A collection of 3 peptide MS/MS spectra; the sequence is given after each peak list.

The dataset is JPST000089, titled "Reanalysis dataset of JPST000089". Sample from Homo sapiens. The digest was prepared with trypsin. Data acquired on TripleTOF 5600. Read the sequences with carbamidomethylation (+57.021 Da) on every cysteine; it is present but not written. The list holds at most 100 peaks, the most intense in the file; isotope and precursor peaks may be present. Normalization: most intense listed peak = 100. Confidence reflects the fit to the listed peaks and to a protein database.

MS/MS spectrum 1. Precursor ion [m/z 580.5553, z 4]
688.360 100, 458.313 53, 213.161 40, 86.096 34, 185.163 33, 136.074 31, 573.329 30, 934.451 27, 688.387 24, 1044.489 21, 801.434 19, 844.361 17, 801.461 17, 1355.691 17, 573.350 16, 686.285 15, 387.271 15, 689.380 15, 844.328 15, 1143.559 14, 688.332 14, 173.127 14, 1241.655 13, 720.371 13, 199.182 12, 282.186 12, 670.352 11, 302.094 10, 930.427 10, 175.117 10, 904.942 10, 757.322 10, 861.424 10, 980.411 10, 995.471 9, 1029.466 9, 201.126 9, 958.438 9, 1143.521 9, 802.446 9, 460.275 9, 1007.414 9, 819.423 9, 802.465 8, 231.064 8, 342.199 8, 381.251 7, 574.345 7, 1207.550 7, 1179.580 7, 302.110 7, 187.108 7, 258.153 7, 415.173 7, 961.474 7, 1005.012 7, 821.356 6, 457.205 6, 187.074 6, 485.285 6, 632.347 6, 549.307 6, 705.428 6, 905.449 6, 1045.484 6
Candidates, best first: {"VLVSLSAGGRDEGNYLDDALVR": "90%"}
Modified residues: none; Elemental formula: C99H163N29O35; Cleavages seen: 9 of 21; Protein match: Annexin A4 (ANXA4, P09525)
Labelled peaks: 688.360 -> y6, 458.313 -> y4, 213.161 -> b2, 86.096 -> imm(L/I), 185.163 -> a2, 136.074 -> imm(Y), 573.329 -> y5, 801.434 -> y7, 1355.691 -> b14, 387.271 -> y3, 1241.655 -> b13, 670.352 -> y6-H2O, 175.117 -> y1, 995.471 -> y19-H2O^2+, 958.438 -> b19-NH3^2+, 381.251 -> b4-H2O, 187.108 -> int. VS

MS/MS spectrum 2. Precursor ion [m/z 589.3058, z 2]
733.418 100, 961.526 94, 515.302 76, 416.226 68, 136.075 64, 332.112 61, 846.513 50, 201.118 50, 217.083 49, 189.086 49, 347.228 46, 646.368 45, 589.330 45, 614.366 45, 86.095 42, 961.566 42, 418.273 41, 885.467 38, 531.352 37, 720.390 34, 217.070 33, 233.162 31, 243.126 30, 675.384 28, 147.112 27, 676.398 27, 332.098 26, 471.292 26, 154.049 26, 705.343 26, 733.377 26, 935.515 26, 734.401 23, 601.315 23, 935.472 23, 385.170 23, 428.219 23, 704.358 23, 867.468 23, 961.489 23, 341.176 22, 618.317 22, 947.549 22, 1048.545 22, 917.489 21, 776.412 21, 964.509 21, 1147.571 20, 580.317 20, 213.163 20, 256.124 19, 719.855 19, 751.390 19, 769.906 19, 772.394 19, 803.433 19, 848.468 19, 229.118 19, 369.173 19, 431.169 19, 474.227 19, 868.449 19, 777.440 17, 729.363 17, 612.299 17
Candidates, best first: {"SEDLSDIASLK": "90%"}
Modified residues: none; Elemental formula: C49H84N12O21; Cleavages seen: 8 of 10; Protein match: Ganglioside-induced differentiation-associated protein 2 (GDAP2, Q9NXN4)
Labelled peaks: 733.418 -> y7, 961.526 -> y9, 332.112 -> b3, 217.083 -> b2, 189.086 -> a2, 347.228 -> y3, 646.368 -> y6, 86.095 -> imm(L/I), 418.273 -> y4, 531.352 -> y5, 147.112 -> y1

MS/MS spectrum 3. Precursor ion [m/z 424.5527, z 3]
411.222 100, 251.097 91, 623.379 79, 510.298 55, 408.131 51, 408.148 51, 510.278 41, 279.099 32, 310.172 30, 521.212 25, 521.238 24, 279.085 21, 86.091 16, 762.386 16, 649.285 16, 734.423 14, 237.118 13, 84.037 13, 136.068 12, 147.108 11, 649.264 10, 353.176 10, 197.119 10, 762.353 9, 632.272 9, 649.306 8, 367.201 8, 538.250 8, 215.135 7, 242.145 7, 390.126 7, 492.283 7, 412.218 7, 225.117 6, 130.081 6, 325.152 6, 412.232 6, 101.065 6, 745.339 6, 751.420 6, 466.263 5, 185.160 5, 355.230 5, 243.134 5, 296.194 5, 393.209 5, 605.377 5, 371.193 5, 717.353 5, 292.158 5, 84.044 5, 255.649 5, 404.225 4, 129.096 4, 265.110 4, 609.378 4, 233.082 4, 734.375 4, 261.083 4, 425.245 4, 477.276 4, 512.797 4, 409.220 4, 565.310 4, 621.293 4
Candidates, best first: {"DYELQLVTYK": "99%"}
Modified residues: none; Elemental formula: C59H90N12O19; Cleavages seen: 7 of 9; Protein match: Plectin (PLEC, Q15149)
Labelled peaks: 411.222 -> y3, 623.379 -> y5, 510.298 -> y4, 408.148 -> b3, 279.099 -> b2, 310.172 -> y2, 649.285 -> b5, 734.423 -> y6-NH3, 762.353 -> b6, 390.126 -> b3-H2O, 492.283 -> y4-H2O, 745.339 -> b6-NH3, 751.420 -> y6, 243.134 -> int. EL, 393.209 -> y3-H2O, 605.377 -> y5-H2O, 371.193 -> int. ELQ, 84.044 -> imm(E-H2O), 255.649 -> y4^2+, 734.375 -> a6, 261.083 -> b2-H2O, 621.293 -> a5